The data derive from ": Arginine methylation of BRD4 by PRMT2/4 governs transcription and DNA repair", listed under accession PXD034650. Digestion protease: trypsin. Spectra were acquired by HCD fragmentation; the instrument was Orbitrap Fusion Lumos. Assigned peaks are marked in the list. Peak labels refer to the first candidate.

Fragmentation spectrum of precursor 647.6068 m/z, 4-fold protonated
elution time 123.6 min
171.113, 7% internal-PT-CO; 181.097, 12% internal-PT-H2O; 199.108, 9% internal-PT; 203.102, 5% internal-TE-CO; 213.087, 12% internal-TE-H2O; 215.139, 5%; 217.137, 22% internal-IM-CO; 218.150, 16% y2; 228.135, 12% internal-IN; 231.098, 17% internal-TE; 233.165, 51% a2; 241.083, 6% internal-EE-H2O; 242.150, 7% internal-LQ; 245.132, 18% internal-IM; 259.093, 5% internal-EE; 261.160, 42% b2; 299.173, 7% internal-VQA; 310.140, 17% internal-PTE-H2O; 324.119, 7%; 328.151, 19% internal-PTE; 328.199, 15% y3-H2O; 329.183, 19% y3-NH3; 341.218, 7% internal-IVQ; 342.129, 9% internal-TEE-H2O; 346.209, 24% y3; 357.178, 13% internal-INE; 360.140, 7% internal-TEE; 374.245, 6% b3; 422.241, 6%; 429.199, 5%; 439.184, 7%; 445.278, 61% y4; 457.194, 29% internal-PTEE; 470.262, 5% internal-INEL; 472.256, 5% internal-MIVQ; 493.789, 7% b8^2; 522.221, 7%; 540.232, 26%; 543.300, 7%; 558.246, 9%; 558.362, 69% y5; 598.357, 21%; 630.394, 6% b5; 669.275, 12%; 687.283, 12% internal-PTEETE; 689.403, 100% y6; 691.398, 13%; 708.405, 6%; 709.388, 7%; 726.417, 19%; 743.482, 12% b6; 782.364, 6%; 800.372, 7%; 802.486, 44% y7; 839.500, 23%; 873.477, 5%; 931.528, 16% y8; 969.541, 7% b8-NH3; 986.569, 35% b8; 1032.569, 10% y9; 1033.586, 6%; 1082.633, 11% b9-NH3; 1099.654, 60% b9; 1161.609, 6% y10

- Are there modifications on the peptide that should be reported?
  No, none.

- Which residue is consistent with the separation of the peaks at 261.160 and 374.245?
  That is a gap of 113.085, so it matches leucine or isoleucine (L/I) (residue mass 113.084).

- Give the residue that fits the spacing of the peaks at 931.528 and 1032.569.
  The difference is 101.041, which corresponds to threonine (T), residue mass 101.048.

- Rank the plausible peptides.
  LFLQKINELPTEETEIMIVQAK, 0.99